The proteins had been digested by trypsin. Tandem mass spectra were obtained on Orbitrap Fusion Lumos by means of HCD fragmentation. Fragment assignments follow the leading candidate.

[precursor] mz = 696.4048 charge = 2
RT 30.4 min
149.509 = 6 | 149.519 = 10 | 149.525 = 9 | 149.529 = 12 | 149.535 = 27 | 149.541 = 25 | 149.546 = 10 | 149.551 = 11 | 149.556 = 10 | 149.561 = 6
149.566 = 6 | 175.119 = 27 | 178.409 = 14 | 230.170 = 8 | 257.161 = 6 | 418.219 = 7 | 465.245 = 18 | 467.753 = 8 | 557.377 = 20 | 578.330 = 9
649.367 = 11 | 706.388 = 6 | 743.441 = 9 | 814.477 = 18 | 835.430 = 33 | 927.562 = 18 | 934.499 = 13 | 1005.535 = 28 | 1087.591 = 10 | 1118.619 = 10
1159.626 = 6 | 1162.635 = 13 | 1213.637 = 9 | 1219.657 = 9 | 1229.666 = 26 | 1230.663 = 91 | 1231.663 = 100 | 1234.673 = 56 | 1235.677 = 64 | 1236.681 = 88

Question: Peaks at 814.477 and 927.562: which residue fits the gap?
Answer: They sit 113.085 apart, and that matches leucine or isoleucine (L/I) (residue mass 113.084).

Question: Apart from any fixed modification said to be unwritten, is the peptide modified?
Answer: Yes. Modification entry: a TMTpro tag on the N-terminus and carbamidomethylation on C1.

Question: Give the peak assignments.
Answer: 175.12 is y1 +R, 557.38 is y5, 743.44 is y7 +GE, 814.48 is y8 +A, 927.56 is y9 +I, 465.25 is b1 +[+304.2071]-C[+57.0215], 578.33 is b2 +I, 649.37 is b3 +A, 706.39 is b4 +G, 835.43 is b5 +E, 934.50 is b6 +V, 1005.54 is b7 +A, 1118.62 is b8 +I, 257.16 is y2-NH3

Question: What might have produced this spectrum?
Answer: [+304.2071]-C[+57.0215]IAGEVAIVR [0.99]

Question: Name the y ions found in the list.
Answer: y1, y5, y7, y8 and y9.

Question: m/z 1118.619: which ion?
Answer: The m/z 1118.619 peak is b8, meaning the first 8 residues (CIAGEVAI), charge 1+.